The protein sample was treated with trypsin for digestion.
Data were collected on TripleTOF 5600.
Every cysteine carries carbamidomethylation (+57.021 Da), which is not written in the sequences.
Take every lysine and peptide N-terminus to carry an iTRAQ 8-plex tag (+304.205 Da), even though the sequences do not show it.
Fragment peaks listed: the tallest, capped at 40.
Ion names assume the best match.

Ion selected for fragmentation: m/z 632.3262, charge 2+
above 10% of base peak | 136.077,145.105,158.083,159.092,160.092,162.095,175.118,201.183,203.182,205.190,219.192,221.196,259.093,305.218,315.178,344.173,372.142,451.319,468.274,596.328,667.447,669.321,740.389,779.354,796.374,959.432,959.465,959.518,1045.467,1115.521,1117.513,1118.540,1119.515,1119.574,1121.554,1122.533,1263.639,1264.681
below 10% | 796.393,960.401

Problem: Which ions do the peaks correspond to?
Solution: immonium Y = 136.077, immonium W = 159.092, y1 = 175.118, y2-NH3 = 344.173, b1 = 468.274, b2 = 596.328, b4 = 740.389, y6-NH3 = 779.354, y6 = 796.374, p = 1263.639

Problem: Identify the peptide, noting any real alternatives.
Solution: YQGSYWR
Posterior probability: 0.98

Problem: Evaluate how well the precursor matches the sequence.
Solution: m/z calculated: 632.3248. Resulting error: +2.2 ppm.